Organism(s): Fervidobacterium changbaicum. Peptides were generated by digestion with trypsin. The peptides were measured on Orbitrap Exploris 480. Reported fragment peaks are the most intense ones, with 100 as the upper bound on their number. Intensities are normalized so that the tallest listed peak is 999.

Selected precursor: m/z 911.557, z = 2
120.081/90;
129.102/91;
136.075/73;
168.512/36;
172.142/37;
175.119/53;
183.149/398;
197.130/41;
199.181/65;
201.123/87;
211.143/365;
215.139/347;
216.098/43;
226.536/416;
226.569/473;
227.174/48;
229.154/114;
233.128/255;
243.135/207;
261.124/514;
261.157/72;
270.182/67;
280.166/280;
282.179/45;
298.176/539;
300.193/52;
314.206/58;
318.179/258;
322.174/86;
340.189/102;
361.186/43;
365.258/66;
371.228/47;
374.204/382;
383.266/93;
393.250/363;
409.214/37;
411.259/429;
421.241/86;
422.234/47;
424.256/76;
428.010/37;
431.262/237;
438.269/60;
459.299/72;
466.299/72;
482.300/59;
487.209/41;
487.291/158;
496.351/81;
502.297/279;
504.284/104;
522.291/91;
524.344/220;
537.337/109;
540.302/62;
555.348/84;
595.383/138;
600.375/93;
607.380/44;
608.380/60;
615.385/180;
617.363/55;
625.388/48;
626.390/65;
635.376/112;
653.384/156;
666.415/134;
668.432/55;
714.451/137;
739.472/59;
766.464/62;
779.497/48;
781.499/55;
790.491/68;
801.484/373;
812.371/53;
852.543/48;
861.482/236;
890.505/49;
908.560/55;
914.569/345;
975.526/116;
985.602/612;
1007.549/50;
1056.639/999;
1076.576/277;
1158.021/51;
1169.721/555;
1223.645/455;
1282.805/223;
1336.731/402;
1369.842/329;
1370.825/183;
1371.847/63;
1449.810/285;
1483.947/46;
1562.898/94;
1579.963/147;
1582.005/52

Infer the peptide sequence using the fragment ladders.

Taking the precursor at m/z 911.557 with its charge of 2+, we get a neutral mass of 1821.099 Da.

Beginning at water plus a proton (19.018), read the y ions from the C-terminus:
y2 261.157: +242.139 = a mass that would fit E + L/I, or K + N
y3 318.179: +57.022 = G
y4 431.262: +113.083 = L/I
y5 502.297: +71.035 = A
y6 615.385: +113.088 = L/I
y7 714.451: +99.066 = V
y8 801.484: +87.033 = S
y9 914.569: +113.085 = L/I
y10 985.602: +71.033 = A
y11 1056.639: +71.037 = A
y12 1169.721: +113.082 = L/I
y13 1282.805: +113.084 = L/I
y14 1369.842: +87.037 = S
y16 1579.963: +210.121 = a mass that would fit L/I + P
From the final y ion to the whole peptide (MH+): 242.14 = a mass that would fit E + L/I, or K + N

Here is the b series, read from the N-terminus and starting from a proton (1.007):
b2 243.135: +242.128 = a mass that would fit E + L/I, or K + N
b3 340.189: +97.054 = P
b5 540.302: +200.113 = a mass that would fit L/I + S, or T + V
b6 653.384: +113.082 = L/I
b7 766.464: +113.080 = L/I

Between the cleavages of b 340.189 and y 1369.842, by the precursor mass: 113.08 = L/I

Combined: (242.128 Da)PLSLLAALSVLALG(242.139 Da). These steps give only the mass of each gap. Mass does not tell L from I, so L stands for either.

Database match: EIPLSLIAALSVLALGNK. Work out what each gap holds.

242.128 = EI (calculated 242.127)
242.139 = NK (calculated 242.138)
Its calculated mass is 1821.098 Da, and the precursor gives 1821.099.

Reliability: near certain
Interpreted peaks: 1056.639 (y11) | 985.602 (y10) | 1169.721 (y12) | 298.176 (internal-PLS) | 411.259 (internal-IPLS) | 801.484 (y8) | 215.139 (a2) | 914.569 (y9) | 1369.842 (y14) | 280.166 (internal-PLS-H2O) | 502.297 (y5) | 318.179 (y3) | 431.262 (y4) | 1282.805 (y13) | 524.344 (internal-PLSLI) | 243.135 (b2) | 615.385 (y6) | 653.384 (b6) | 1579.963 (y16) | 595.383 (internal-PLSLIA) | 714.451 (y7) | 635.376 (b6-H2O) | 340.189 (b3) | 129.102 (y1-H2O) | 522.291 (b5-H2O) | 322.174 (b3-H2O) | 261.157 (y2) | 790.491 (y16++) | 540.302 (b5) | 766.464 (b7) | 314.206 (internal-LSL) | 781.499 (y16-H2O++) | 908.560 (b9) | 300.193 (internal-LSV) | 625.388 (a6) | 371.228 (internal-ALSV) | 282.179 (internal-LSV-H2O)